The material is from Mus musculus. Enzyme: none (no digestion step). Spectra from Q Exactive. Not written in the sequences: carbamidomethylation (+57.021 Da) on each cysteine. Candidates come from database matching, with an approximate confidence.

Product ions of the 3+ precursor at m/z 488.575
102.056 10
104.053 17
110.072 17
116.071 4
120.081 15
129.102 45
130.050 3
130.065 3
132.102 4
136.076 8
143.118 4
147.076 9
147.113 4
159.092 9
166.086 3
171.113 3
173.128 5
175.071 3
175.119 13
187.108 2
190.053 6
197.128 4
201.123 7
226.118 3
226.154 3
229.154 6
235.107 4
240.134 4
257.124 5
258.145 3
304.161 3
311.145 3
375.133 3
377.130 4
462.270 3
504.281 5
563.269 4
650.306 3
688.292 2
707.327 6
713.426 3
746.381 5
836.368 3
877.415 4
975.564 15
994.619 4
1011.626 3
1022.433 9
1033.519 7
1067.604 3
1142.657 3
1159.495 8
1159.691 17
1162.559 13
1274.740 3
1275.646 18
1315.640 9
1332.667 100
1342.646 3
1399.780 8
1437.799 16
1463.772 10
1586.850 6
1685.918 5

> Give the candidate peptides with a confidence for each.
MGLERMGANSLER (prob. 0.99)

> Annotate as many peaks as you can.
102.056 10 immonium E
104.053 17 immonium M
110.072 17 n/a
116.071 4 n/a
120.081 15 n/a
129.102 45 n/a
130.050 3 n/a
130.065 3 n/a
132.102 4 n/a
136.076 8 n/a
143.118 4 n/a
147.076 9 n/a
147.113 4 n/a
159.092 9 n/a
166.086 3 n/a
171.113 3 n/a
173.128 5 n/a
175.071 3 n/a
175.119 13 y1
187.108 2 n/a
190.053 6 n/a
197.128 4 n/a
201.123 7 n/a
226.118 3 n/a
226.154 3 n/a
229.154 6 n/a
235.107 4 n/a
240.134 4 n/a
257.124 5 n/a
258.145 3 n/a
304.161 3 y2
311.145 3 n/a
375.133 3 n/a
377.130 4 n/a
462.270 3 n/a
504.281 5 y4
563.269 4 n/a
650.306 3 n/a
688.292 2 n/a
707.327 6 n/a
713.426 3 n/a
746.381 5 y7
836.368 3 n/a
877.415 4 y8
975.564 15 n/a
994.619 4 n/a
1011.626 3 n/a
1022.433 9 n/a
1033.519 7 y9
1067.604 3 n/a
1142.657 3 n/a
1159.495 8 n/a
1159.691 17 n/a
1162.559 13 y10
1274.740 3 n/a
1275.646 18 y11
1315.640 9 y12-NH3
1332.667 100 y12
1342.646 3 n/a
1399.780 8 n/a
1437.799 16 n/a
1463.772 10 n/a
1586.850 6 n/a
1685.918 5 n/a
Further peaks fit a co-eluting peptide: SSGAHGEEGSARMW/3 at m/z 487.88, with b2 175.071, y5 650.306, y6 707.327, y7 836.368, y9 1022.433, y10 1159.495